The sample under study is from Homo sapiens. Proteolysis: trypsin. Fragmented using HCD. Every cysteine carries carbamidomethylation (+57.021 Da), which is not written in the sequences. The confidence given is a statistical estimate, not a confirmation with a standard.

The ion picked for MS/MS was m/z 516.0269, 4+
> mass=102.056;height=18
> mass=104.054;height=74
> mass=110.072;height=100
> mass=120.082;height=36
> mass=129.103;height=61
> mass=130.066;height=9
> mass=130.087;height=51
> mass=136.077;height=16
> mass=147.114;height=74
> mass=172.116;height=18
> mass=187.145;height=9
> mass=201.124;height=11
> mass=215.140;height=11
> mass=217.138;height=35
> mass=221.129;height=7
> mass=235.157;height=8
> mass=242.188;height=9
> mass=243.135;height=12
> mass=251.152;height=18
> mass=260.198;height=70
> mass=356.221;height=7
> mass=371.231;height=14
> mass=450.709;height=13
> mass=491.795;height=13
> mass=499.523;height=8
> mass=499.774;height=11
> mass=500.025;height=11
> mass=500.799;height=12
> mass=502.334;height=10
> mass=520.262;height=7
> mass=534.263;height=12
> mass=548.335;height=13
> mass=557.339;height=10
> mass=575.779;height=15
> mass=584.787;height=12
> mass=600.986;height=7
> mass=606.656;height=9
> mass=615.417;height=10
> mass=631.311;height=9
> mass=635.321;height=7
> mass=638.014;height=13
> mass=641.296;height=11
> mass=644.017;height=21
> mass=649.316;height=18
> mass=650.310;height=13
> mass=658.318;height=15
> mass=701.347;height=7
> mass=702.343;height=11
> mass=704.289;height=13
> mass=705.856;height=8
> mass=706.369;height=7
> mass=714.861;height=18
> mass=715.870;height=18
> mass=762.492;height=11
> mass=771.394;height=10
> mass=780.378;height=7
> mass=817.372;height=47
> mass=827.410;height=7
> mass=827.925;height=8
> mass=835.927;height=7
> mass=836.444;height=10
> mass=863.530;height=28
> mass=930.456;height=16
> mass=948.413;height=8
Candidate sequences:
  MLRTESDDLHTFLLEIK: confident
Formula: C91H149N23O29S
Mass error: +8.4 ppm
Matched intensity: 67%
Precursor neutral mass: 2060.078 Da
Residues whose order the peaks leave open: L2-R3, T4-E5, S6-D8, L14-E15
Annotation: 147.11 [y1 +K], 260.20 [y2 +I], 502.33 [y4 +LE], 615.42 [y5 +L], 762.49 [y6 +F], 863.53 [y7 +T], 500.80 [y8(2+) +H], 557.34 [y9(2+) +L], 715.87 [y12(2+) +SDD], 644.02 [y16(3+)], 201.12 [b3(2+) +MLR], 948.41 [b8], 650.31 [b11(2+) +LHT], 780.38 [b13(2+) +FL], 129.10 [y1-H2O], 130.09 [y1-NH3], 242.19 [y2-H2O], 371.23 [y3-H2O], 491.80 [y8-H2O(2+)], 548.34 [y9-H2O(2+)], 771.39 [y13-H2O(2+)], 243.14 [b4-NH3(2+)], 641.30 [b11-H2O(2+)], 827.93 [b14-H2O(2+)], 217.14 [a2], 251.15 [int(LH)], 356.22 [int(LLE)], 102.06 [E immonium], 104.05 [M immonium], 110.07 [H immonium], 120.08 [F immonium]